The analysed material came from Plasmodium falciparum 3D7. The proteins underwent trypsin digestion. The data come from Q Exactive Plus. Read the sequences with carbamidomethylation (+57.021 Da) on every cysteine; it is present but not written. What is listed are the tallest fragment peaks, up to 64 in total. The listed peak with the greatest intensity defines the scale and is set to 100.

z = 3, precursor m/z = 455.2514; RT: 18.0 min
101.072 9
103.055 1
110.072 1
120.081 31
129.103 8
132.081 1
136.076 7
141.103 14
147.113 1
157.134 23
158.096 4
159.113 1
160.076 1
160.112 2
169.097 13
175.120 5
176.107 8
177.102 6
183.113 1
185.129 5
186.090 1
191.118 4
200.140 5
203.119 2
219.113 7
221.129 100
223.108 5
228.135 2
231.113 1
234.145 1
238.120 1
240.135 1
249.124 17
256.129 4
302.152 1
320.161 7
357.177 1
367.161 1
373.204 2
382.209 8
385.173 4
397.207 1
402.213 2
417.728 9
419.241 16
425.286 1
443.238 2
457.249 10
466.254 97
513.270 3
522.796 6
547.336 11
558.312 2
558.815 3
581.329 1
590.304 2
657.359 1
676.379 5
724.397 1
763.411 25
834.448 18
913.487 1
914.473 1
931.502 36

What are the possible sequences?
TFAIPASEKPFR 99%

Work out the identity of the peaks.
ion	m/z
imm. F	120.081
internal PA-CO	141.103
internal AI-CO	157.134
internal PA	169.097
y1	175.120
internal AI	185.129
internal FA-CO	191.118
internal FA	219.113
a2	221.129
b2-H2O	231.113
internal PAS-H2O	238.120
b2	249.124
internal PAS	256.129
b3-H2O	302.152
b3	320.161
y6-H2O 2+	373.204
y6 2+	382.209
internal PASE	385.173
y3-NH3	402.213
y7 2+	417.728
y3	419.241
y8-H2O 2+	457.249
y8 2+	466.254
b10-NH3 2+	513.270
y9 2+	522.796
y4	547.336
y10 2+	558.312
y10 2+ iso1	558.815
y5	676.379
y6	763.411
y7	834.448
y8-H2O	913.487
y8-NH3	914.473
y8	931.502

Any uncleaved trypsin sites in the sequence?
No missed sites.